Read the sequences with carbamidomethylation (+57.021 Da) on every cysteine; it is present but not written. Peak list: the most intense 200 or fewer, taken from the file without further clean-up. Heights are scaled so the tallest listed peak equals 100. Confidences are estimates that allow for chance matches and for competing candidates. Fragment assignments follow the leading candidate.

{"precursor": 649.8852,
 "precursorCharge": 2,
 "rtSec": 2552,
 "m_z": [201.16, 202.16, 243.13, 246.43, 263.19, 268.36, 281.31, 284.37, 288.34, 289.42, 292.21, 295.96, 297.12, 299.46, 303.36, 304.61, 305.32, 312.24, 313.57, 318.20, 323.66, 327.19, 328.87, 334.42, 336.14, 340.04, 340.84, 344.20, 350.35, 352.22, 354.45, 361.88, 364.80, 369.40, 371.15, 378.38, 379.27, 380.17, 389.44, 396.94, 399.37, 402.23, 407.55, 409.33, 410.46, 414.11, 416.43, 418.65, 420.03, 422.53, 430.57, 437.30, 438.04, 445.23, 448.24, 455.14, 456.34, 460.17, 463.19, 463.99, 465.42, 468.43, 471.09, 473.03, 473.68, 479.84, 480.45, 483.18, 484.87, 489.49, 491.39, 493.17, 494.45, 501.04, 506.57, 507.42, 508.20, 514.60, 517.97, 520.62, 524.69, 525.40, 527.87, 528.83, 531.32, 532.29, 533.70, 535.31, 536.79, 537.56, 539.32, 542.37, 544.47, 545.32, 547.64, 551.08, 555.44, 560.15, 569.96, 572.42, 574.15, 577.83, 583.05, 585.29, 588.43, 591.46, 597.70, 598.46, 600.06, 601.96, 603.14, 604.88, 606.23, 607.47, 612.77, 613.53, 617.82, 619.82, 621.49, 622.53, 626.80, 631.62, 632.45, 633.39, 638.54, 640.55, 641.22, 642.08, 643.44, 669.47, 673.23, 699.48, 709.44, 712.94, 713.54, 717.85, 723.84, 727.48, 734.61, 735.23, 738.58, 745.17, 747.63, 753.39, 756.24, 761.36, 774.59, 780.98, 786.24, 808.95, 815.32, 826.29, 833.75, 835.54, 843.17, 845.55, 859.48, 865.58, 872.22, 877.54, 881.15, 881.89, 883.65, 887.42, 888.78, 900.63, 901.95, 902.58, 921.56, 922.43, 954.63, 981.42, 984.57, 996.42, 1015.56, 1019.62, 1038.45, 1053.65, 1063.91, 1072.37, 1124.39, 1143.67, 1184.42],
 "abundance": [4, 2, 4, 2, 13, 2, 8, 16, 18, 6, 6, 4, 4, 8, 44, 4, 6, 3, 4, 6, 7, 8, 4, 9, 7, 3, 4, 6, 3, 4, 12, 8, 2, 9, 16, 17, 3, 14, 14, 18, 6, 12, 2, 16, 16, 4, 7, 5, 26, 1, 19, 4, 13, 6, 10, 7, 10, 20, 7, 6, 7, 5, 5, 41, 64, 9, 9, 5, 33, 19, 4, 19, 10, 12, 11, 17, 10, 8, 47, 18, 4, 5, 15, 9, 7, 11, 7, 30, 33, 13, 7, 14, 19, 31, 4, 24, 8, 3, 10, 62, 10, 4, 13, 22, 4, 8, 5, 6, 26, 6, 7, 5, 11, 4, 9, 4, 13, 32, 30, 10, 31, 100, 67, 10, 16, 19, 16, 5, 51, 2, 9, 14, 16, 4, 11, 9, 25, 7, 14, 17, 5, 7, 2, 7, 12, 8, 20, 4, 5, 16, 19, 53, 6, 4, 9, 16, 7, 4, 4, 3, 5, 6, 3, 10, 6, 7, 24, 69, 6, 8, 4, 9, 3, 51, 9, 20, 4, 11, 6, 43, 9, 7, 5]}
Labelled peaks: [(303.36, "y3 +GAR"), (416.43, "y4 +L"), (572.42, "y6 +VG"), (643.44, "y7 +A"), (774.59, "y8 +M"), (845.55, "y9 +A"), (902.58, "y10 +G"), (1015.56, "y11 +L"), (1072.37, "y12 +G"), (536.79, "y12 2+"), (284.37, "b3 +LLG"), (525.40, "b6 +LGA"), (727.48, "b8 +MA"), (826.29, "b9 +V"), (883.65, "b10 +G"), (996.42, "b11 +L"), (1053.65, "b12 +G"), (456.34, "y5-NH3"), (507.42, "b6-H2O"), (709.44, "b8-H2O"), (865.58, "b10-H2O"), (369.40, "a4"), (641.22, "parent-H2O 2+")]
Top candidate: LLGLGAMAVGLGAR - very strong
Mods: none
Molecular formula: C57H103N17O15S
Calculated mass: 1297.7540 Da
Explained intensity: 24%
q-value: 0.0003
Measured neutral mass: 1297.756 Da
Order taken from the database: A13-R14

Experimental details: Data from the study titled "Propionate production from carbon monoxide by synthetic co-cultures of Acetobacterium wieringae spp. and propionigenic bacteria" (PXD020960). Organisms in this study: Acetobacterium wieringae and Anaerotignum neopropionicum DSM 3847. Experimental condition: strain: Acetobacterium wieringae strain JM + Anaerotignum neopropionicum DSM 3847; material: cell pellet; treatment: carbon monoxide with 20 mM acetate; medium: basal medium with 1 mM formate, 0.1 g/L yeast extract, 20 mM acetate, CO/N2/CO2 (50:30:20) headspace; time: day 4; extract: SDS lysate, in-gel trypsin digest; fraction: gel slice 1. Proteolytic enzyme: trypsin. The instrument in this experiment was LTQ Orbitrap; ions were fragmented by CID. Fragment tolerance: 0.5 m/z.